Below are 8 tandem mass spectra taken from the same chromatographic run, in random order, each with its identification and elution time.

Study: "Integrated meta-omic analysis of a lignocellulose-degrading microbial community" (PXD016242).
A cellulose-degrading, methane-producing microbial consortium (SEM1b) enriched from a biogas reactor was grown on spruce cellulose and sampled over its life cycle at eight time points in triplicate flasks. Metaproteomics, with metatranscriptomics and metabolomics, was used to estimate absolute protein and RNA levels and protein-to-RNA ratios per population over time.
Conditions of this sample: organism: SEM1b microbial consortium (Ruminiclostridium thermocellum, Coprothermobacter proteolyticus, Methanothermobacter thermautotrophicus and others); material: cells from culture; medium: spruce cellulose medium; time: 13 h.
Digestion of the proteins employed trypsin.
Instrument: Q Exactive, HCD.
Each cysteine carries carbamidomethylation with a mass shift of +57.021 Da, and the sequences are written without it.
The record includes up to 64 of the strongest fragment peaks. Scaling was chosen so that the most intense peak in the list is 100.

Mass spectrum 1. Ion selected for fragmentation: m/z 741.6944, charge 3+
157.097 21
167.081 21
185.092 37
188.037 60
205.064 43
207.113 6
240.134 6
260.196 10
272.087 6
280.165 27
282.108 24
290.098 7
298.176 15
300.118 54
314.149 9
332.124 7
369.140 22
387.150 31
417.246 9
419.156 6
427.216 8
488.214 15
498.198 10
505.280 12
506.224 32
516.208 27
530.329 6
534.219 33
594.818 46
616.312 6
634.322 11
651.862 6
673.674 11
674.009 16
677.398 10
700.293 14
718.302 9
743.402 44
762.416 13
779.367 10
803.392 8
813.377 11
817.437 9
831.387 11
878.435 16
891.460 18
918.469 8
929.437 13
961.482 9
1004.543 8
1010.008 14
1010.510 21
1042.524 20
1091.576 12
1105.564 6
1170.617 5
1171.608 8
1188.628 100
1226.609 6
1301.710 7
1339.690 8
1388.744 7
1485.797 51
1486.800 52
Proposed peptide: GM[+15.9949]PSDSFPSLPSIEKENMIK (99%)
Peak assignments:
| m/z | ion |
|---|---|
| 205.064 | b2 |
| 260.196 | y2 |
| 272.087 | int(SDS-18) |
| 280.165 | int(PSL-18) |
| 282.108 | int(PSD-18) |
| 290.098 | int(SDS) |
| 298.176 | int(PSL) |
| 300.118 | int(PSD) |
| 387.150 | int(PSDS) |
| 427.216 | int(PSIE) |
| 488.214 | int(ENMI) |
| 505.280 | y4 |
| 534.219 | int(PSDSF) |
| 594.818 | y10^2 |
| 616.312 | y5-18 |
| 634.322 | y5 |
| 673.674 | y18^3 |
| 674.009 | y18^3 13C |
| 743.402 | y13^2 |
| 762.416 | y6 |
| 891.460 | y7 |
| 961.482 | y17^2 |
| 1004.543 | y8 |
| 1010.008 | y18^2 |
| 1010.510 | y18^2 13C |
| 1091.576 | y9 |
| 1170.617 | y10-18 |
| 1171.608 | y10-17 |
| 1188.628 | y10 |
| 1301.710 | y11 |
| 1388.744 | y12 |
| 1485.797 | y13 |
| 1486.800 | y13 13C |
Recorded at 30.5 min

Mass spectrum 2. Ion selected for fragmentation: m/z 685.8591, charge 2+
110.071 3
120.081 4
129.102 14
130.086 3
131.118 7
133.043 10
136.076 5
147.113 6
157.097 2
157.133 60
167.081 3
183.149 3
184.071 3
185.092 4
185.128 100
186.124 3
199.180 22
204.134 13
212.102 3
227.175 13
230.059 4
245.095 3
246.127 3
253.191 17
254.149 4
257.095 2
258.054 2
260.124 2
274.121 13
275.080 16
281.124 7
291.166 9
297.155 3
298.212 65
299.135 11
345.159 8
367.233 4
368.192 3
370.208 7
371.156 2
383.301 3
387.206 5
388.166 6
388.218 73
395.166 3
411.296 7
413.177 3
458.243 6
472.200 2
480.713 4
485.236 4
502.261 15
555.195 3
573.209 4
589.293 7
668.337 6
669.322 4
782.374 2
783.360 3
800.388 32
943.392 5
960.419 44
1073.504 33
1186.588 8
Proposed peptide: ALILCNPSNPSGK (99%)
Peak assignments:
| m/z | ion |
|---|---|
| 129.102 | y1-18 |
| 130.086 | y1-17 |
| 133.043 | immonium C(cam) |
| 147.113 | y1 |
| 157.097 | int(PS-28) |
| 157.133 | a2 |
| 167.081 | int(PS-18) |
| 185.092 | int(PS) |
| 185.128 | b2 |
| 186.124 | y2-18 |
| 199.180 | int(LI-28) |
| 204.134 | y2 |
| 212.102 | int(NP) |
| 227.175 | int(LI) |
| 246.127 | int(LC-28) |
| 274.121 | int(LC) |
| 275.080 | int(CN) |
| 281.124 | int(NPS-18) |
| 291.166 | y3 |
| 298.212 | b3 |
| 299.135 | int(NPS) |
| 370.208 | y4-18 |
| 383.301 | a4 |
| 387.206 | int(ILC) |
| 388.166 | int(LCN) |
| 388.218 | y4 |
| 411.296 | b4 |
| 413.177 | int(NPSN) |
| 472.200 | y9-17^2 |
| 480.713 | y9^2 |
| 485.236 | y5-17 |
| 502.261 | y5 |
| 589.293 | y6 |
| 668.337 | b6-17 |
| 669.322 | y7-17 |
| 782.374 | y8-18 |
| 783.360 | y8-17 |
| 800.388 | y8 |
| 943.392 | y9-17 |
| 960.419 | y9 |
| 1073.504 | y10 |
| 1186.588 | y11 |
Recorded at 18.3 min

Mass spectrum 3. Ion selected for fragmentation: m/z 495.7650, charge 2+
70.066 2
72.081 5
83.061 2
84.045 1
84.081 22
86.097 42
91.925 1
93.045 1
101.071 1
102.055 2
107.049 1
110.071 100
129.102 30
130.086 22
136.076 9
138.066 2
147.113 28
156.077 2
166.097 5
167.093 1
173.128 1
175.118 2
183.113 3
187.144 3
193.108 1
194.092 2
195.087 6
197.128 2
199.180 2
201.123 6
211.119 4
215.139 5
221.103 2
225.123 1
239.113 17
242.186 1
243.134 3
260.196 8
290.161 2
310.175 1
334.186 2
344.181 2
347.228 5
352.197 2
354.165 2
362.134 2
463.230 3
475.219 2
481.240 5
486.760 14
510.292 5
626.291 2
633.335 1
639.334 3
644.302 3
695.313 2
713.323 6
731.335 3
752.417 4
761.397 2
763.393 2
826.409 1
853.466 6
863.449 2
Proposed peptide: HTIEYSLK (99%)
Peak assignments:
| m/z | ion |
|---|---|
| 84.045 | immonium E-18 |
| 84.081 | immonium K-17 |
| 86.097 | immonium L/I |
| 102.055 | immonium E |
| 110.071 | immonium H |
| 129.102 | y1-18 |
| 130.086 | y1-17 |
| 136.076 | immonium Y |
| 147.113 | y1 |
| 173.128 | int(SL-28) |
| 183.113 | int(SL-18) |
| 187.144 | int(TI-28) |
| 197.128 | int(TI-18) |
| 201.123 | int(SL) |
| 211.119 | a2 |
| 215.139 | int(TI) |
| 221.103 | b2-18 |
| 225.123 | int(IE-18) |
| 239.113 | b2 |
| 242.186 | y2-18 |
| 243.134 | int(IE) |
| 260.196 | y2 |
| 334.186 | b3-18 |
| 344.181 | int(TIE) |
| 347.228 | y3 |
| 352.197 | b3 |
| 463.230 | b4-18 |
| 481.240 | b4 |
| 486.760 | parent-18^2 |
| 510.292 | y4 |
| 626.291 | b5-18 |
| 639.334 | y5 |
| 644.302 | b5 |
| 713.323 | b6-18 |
| 731.335 | b6 |
| 752.417 | y6 |
| 826.409 | b7-18 |
| 853.466 | y7 |
Recorded at 12.6 min

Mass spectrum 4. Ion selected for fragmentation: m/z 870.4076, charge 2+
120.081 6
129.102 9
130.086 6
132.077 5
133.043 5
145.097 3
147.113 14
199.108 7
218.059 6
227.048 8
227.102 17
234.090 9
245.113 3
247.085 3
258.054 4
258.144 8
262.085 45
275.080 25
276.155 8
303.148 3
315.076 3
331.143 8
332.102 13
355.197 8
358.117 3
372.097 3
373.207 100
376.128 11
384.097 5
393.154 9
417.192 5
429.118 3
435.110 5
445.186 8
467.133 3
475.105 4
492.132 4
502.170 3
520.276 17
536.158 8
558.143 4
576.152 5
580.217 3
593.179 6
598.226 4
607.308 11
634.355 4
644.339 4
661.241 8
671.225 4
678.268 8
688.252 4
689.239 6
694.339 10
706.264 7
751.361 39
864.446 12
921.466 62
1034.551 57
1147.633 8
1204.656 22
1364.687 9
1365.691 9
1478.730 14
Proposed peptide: TCNCGILGLGSSFPEK (99%)
Peak assignments:
| m/z | ion |
|---|---|
| 120.081 | immonium F |
| 129.102 | y1-18 |
| 130.086 | y1-17 |
| 133.043 | immonium C(cam) |
| 147.113 | y1 |
| 199.108 | int(PE-28) |
| 218.059 | int(CG) |
| 227.102 | int(PE) |
| 234.090 | a2 |
| 247.085 | int(CN-28) |
| 258.144 | y2-18 |
| 262.085 | b2 |
| 275.080 | int(CN) |
| 276.155 | y2 |
| 331.143 | int(CGI) |
| 332.102 | int(NCG) |
| 355.197 | y3-18 |
| 358.117 | b3-18 |
| 373.207 | y3 |
| 376.128 | b3 |
| 435.110 | int(CNC) |
| 445.186 | int(NCGI) |
| 492.132 | int(CNCG) |
| 520.276 | y4 |
| 536.158 | b4 |
| 576.152 | b5-17 |
| 593.179 | b5 |
| 607.308 | y5 |
| 678.268 | a6 |
| 688.252 | b6-18 |
| 689.239 | b6-17 |
| 694.339 | y6 |
| 706.264 | b6 |
| 751.361 | y7 |
| 864.446 | y8 |
| 921.466 | y9 |
| 1034.551 | y10 |
| 1147.633 | y11 |
| 1204.656 | y12 |
| 1364.687 | y13 |
| 1365.691 | y13 13C |
| 1478.730 | y14 |
Recorded at 32.2 min

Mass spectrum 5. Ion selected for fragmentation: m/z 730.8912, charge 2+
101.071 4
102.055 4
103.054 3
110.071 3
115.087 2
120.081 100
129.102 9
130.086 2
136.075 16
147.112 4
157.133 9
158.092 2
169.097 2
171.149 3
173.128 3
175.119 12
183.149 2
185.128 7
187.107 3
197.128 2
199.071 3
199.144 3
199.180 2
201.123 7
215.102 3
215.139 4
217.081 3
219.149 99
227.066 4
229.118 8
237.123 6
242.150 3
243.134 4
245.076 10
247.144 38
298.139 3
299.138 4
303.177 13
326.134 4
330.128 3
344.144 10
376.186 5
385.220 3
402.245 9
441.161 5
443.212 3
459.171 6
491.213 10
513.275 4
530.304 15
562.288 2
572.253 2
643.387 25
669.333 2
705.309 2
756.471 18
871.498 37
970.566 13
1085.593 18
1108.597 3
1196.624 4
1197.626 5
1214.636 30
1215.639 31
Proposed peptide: FVEDVDIIQVGAR (99%)
Peak assignments:
| m/z | ion |
|---|---|
| 101.071 | immonium Q |
| 102.055 | immonium E |
| 120.081 | immonium F |
| 158.092 | y1-17 |
| 175.119 | y1 |
| 187.107 | int(DV-28) |
| 201.123 | int(VE-28) |
| 215.102 | int(DV) |
| 217.081 | int(ED-28) |
| 219.149 | a2 |
| 227.066 | int(ED-18) |
| 229.118 | int(VE) |
| 242.150 | int(IQ) |
| 245.076 | int(ED) |
| 247.144 | b2 |
| 303.177 | y3 |
| 326.134 | int(VED-18) |
| 330.128 | int(DVD) |
| 344.144 | int(VED) |
| 376.186 | b3 |
| 385.220 | y4-17 |
| 402.245 | y4 |
| 443.212 | int(VEDV) |
| 459.171 | int(EDVD) |
| 491.213 | b4 |
| 513.275 | y5-17 |
| 530.304 | y5 |
| 643.387 | y6 |
| 705.309 | b6 |
| 756.471 | y7 |
| 871.498 | y8 |
| 970.566 | y9 |
| 1085.593 | y10 |
| 1196.624 | y11-18 |
| 1197.626 | y11-18 13C |
| 1214.636 | y11 |
| 1215.639 | y11 13C |
Recorded at 33.8 min

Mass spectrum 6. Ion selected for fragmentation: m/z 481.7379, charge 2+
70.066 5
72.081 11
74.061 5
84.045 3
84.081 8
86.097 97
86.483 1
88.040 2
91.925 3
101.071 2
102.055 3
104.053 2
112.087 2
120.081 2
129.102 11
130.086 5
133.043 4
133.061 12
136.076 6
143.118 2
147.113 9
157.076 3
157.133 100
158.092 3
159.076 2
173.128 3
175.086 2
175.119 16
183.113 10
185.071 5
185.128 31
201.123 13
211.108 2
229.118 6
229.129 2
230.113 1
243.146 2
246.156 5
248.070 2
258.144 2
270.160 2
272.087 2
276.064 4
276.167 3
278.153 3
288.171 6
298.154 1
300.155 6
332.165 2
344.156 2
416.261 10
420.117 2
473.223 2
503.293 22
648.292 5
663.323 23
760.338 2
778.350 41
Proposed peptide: ALDCSGLAR (99%)
Peak assignments:
| m/z | ion |
|---|---|
| 86.097 | immonium L/I |
| 88.040 | immonium D |
| 112.087 | immonium R-17 |
| 133.043 | immonium C(cam) |
| 157.133 | a2 |
| 158.092 | y1-17 |
| 175.119 | y1 |
| 185.128 | b2 |
| 201.123 | int(LD-28) |
| 229.118 | int(LD) |
| 229.129 | y2-17 |
| 243.146 | y5-18^2 |
| 246.156 | y2 |
| 248.070 | int(CS) |
| 258.144 | int(SGL) |
| 276.064 | int(DC) |
| 300.155 | b3 |
| 332.165 | y6^2 |
| 416.261 | y4 |
| 420.117 | int(DCSG) |
| 473.223 | parent-17^2 |
| 503.293 | y5 |
| 663.323 | y6 |
| 760.338 | y7-18 |
| 778.350 | y7 |
Recorded at 13.0 min

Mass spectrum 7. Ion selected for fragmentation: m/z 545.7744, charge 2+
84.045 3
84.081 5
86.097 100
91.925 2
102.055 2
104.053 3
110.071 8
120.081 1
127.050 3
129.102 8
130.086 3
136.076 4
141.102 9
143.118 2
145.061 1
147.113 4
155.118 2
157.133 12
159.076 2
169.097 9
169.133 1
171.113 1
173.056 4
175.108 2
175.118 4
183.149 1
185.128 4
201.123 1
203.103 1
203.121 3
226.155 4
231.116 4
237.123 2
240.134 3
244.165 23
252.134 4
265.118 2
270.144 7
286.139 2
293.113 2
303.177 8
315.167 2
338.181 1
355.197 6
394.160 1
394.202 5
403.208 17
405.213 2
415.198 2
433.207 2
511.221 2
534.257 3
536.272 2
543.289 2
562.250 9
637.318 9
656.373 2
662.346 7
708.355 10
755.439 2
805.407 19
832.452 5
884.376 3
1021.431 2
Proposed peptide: GDIPATYEPK (99%)
Peak assignments:
| m/z | ion |
|---|---|
| 84.045 | immonium E-18 |
| 84.081 | immonium K-17 |
| 86.097 | immonium L/I |
| 102.055 | immonium E |
| 129.102 | y1-18 |
| 130.086 | y1-17 |
| 136.076 | immonium Y |
| 141.102 | int(PA-28) |
| 145.061 | a2 |
| 147.113 | y1 |
| 169.097 | int(PA) |
| 173.056 | b2 |
| 226.155 | y2-18 |
| 237.123 | int(TY-28) |
| 244.165 | y2 |
| 252.134 | int(PAT-18) |
| 265.118 | int(TY) |
| 270.144 | int(PAT) |
| 286.139 | b3 |
| 293.113 | int(YE) |
| 355.197 | y3-18 |
| 394.160 | int(TYE) |
| 394.202 | y7-18^2 |
| 403.208 | y7^2 |
| 433.207 | int(PATY) |
| 536.272 | y4 |
| 562.250 | int(PATYE) |
| 637.318 | y5 |
| 708.355 | y6 |
| 805.407 | y7 |
Recorded at 14.7 min

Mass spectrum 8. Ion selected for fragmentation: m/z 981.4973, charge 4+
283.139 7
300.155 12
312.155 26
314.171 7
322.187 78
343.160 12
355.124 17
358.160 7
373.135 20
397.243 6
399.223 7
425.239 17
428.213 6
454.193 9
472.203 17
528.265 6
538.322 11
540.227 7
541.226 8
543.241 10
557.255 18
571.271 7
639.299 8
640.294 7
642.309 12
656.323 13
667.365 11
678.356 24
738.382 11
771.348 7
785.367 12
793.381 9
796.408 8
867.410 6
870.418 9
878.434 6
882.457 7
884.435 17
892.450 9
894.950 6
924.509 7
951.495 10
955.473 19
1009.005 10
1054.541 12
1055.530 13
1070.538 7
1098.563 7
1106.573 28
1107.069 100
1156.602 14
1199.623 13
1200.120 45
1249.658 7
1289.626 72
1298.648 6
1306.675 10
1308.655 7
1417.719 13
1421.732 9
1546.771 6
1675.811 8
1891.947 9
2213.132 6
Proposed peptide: ALENEVEVAVEENVSVPVDLLEQKPHYVDQIDFR (99%)
Peak assignments:
| m/z | ion |
|---|---|
| 300.155 | int(EVA) |
| 312.155 | int(PVD) |
| 314.171 | b3 |
| 322.187 | y2 |
| 343.160 | int(NEV) |
| 355.124 | int(ENE-18) |
| 358.160 | int(EVE) |
| 373.135 | int(ENE) |
| 399.223 | int(VEVA) |
| 425.239 | int(PVDL) |
| 428.213 | b4 |
| 472.203 | int(ENEV) |
| 528.265 | y8^2 |
| 538.322 | int(PVDLL) |
| 540.227 | b5-17 |
| 557.255 | b5 |
| 639.299 | b6-17 |
| 656.323 | b6 |
| 667.365 | int(PVDLLE) |
| 678.356 | y5 |
| 785.367 | b7 |
| 793.381 | y6 |
| 867.410 | b8-17 |
| 884.435 | b8 |
| 892.450 | y7 |
| 955.473 | b9 |
| 1054.541 | b10 |
| 1106.573 | y18^2 |
| 1199.623 | y20^2 |
| 1289.626 | y10 |
| 1417.719 | y11 |
Recorded at 54.5 min